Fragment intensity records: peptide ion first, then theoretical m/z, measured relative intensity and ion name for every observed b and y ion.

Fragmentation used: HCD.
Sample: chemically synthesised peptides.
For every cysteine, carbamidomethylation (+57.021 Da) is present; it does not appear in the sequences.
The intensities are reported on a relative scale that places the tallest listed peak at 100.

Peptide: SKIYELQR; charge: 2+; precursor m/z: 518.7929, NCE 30
175.1190 <9> y1;
216.1343 <84> b2;
303.1775 <5> y2;
329.2183 <36> b3;
411.2294 <1> y6^2;
416.2616 <12> y3;
475.2769 <15> y7^2;
492.2816 <5> b4;
545.3042 <21> y4;
621.3243 <3> b5;
708.3675 <100> y5;
734.4083 <1> b6;
821.4516 <100> y6

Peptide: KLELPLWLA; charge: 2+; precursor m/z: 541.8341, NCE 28
203.1390 <30> y2;
371.2289 <2> b3;
389.2183 <3> y3;
440.7682 <19> b7^2;
484.3130 <9> b4;
497.3102 <5> b8^2;
581.3657 <2> b5;
599.3552 <4> y5;
694.4498 <43> b6;
880.5291 <100> b7;
993.6132 <4> b8

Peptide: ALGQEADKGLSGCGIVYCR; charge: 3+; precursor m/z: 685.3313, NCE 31
175.1190 <19> y1;
185.1284 <43> b2;
242.1499 <15> b3;
299.1443 <5> y4^2;
335.1496 <11> y2;
370.2085 <11> b4;
464.2124 <6> y7^2;
498.2129 <52> y3;
570.2882 <6> b6;
597.2814 <85> y4;
644.3035 <2> b13^2;
685.3394 <100> y12^2;
710.3654 <15> y5;
742.8528 <10> y13^2;
767.3868 <51> y6;
778.3714 <24> y14^2;
813.4101 <3> b8;
842.8927 <30> y15^2;
870.4316 <8> b9;
906.9220 <3> y16^2;
927.4175 <25> y7;
935.4327 <90> y17^2;
983.5156 <10> b10;
984.4390 <33> y8;
1070.5476 <3> b11;
1071.4711 <43> y9;
1127.5691 <3> b12;
1184.5551 <11> y10;
1241.5765 <31> y11;
1344.6212 <2> b14;
1369.6715 <5> y12;
1484.6985 <5> y13

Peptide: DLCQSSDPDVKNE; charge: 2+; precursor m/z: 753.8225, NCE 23
148.0604 <4> y1;
229.1183 <19> b2;
262.1034 <42> y2;
389.1489 <48> b3;
390.1983 <94> y3;
489.2667 <20> y4;
517.2075 <33> b4;
604.2396 <29> b5;
639.7670 <95> y11^2;
680.2959 <12> b12^2;
691.2715 <8> b6;
696.3090 <8> y12^2;
701.3464 <100> y6;
806.2985 <42> b7;
816.3734 <24> y7;
903.4054 <34> y8;
990.4374 <67> y9;
1018.3782 <8> b9;
1117.4467 <46> b10;
1118.4960 <34> y10;
1245.5416 <8> b11;
1278.5266 <13> y11

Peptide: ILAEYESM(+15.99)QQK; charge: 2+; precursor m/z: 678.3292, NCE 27
147.1128 <5> y1;
227.1754 <76> b2;
275.1714 <3> y2;
298.2125 <24> b3;
383.6736 <1> y6^2;
403.2299 <5> y3;
427.2551 <13> b4;
465.2053 <10> y7^2;
529.7266 <2> y8^2;
550.2654 <6> y4;
565.2451 <9> y9^2;
590.3184 <3> b5;
621.7872 <8> y10^2;
637.2974 <30> y5;
719.3610 <3> b6;
766.3400 <31> y6;
806.3931 <1> b7;
929.4033 <55> y7;
953.4285 <1> b8;
1058.4459 <33> y8;
1081.4871 <1> b9;
1129.4830 <100> y9;
1209.5457 <1> b10;
1242.5671 <10> y10

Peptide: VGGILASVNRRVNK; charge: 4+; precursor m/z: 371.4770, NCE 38
131.0815 <5> y2^2;
147.1128 <16> y1;
157.0972 <15> b2;
214.1186 <12> b3;
261.1557 <10> y2;
327.2027 <3> b4;
360.2242 <3> y3;
408.2508 <3> b12^3;
443.2725 <5> y7^2;
484.2878 <2> b10^2;
486.7885 <29> y8^2;
516.3253 <8> y4;
522.3071 <95> y9^2;
562.3384 <3> b11^2;
578.8491 <100> y10^2;
635.3911 <7> y11^2

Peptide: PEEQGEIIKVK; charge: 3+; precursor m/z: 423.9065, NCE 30
147.1128 <38> y1;
227.1026 <37> b2;
244.1838 <11> y4^2;
246.1812 <41> y2;
300.7258 <17> y5^2;
356.1452 <36> b3;
374.2762 <57> y3;
393.7578 <4> y7^2;
484.2038 <24> b4;
487.3603 <100> y4;
522.3084 <4> y9^2;
541.2253 <28> b5;
562.3033 <5> b10^2;
586.8297 <8> y10^2;
600.4443 <51> y5;
670.2679 <50> b6;
729.4869 <8> y6;
783.3519 <10> b7;
786.5084 <17> y7;
896.4360 <5> b8;
914.5670 <3> y8